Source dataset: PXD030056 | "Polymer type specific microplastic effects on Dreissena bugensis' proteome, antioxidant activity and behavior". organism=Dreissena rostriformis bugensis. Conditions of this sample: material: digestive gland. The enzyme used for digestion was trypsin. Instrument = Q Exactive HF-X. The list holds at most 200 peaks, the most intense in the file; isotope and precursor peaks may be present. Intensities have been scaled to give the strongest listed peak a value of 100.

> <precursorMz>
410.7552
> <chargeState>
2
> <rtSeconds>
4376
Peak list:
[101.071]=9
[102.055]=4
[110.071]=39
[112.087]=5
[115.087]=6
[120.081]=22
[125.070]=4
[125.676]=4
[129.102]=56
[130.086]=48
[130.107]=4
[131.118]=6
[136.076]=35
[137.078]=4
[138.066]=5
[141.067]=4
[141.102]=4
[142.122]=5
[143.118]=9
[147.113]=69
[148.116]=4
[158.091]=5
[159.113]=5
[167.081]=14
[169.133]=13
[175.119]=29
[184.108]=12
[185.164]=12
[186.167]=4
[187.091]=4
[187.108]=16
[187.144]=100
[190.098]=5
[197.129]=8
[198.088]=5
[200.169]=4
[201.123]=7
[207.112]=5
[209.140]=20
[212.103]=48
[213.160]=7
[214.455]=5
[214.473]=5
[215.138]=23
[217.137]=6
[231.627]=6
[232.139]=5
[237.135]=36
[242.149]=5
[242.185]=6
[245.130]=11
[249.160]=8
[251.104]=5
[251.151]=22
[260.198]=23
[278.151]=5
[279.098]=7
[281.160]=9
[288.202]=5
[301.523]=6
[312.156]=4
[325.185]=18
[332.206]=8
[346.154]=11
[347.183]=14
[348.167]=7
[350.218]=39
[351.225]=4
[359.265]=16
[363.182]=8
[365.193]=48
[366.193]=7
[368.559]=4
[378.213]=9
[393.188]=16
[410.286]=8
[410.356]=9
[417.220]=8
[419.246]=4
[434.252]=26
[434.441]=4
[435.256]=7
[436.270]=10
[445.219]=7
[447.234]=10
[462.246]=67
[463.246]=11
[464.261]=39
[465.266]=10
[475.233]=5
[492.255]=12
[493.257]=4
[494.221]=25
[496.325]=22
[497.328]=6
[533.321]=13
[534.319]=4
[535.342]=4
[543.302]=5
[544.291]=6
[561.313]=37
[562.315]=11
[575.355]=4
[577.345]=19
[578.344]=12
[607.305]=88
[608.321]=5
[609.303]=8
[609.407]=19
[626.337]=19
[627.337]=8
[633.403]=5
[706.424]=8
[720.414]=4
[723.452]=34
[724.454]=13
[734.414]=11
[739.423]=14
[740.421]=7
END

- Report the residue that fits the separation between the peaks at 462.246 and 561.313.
  They sit 99.067 apart, and that matches valine (V) (residue mass 99.068).

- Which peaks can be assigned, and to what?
  147.113 = y1 +K, 260.198 = y2 +I, 359.265 = y3 +V, 496.325 = y4 +H, 609.407 = y5 +L, 723.452 = y6 +N, 212.103 = b2 +PN, 325.185 = b3 +L, 462.246 = b4 +H, 231.627 = b4^2, 561.313 = b5 +V, 281.160 = b5^2, 129.102 = y1-H2O, 130.086 = y1-NH3, 242.185 = y2-H2O, 706.424 = y6-NH3, 445.219 = b4-NH3, 543.302 = b5-H2O, 544.291 = b5-NH3, 184.108 = a2, 434.252 = a4, 533.321 = a5, 350.218 = int. LHV, 365.193 = int. NLH, 464.261 = int. NLHV, 110.071 = immonium H, 130.107 = y1-H2O iso1, 148.116 = y1 iso1, 351.225 = int. LHV iso1, 366.193 = int. NLH iso1, 435.256 = a4 iso1, 463.246 = b4 iso1, 465.266 = int. NLHV iso1, 497.328 = y4 iso1, 562.315 = b5 iso1, 724.454 = y6 iso1

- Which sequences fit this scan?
  1) PNLHVIK | 99%

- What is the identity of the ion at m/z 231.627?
  The ion b4^2 gives the peak at m/z 231.627; it corresponds to the first 4 residues (PNLH), charge 2+.

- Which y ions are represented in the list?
  y1, y2, y3, y4, y5 and y6.

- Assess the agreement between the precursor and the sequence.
  Using the theoretical m/z of 410.7556, one obtains an error of -1.0 ppm.

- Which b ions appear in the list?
  b2, b3, b4 and b5.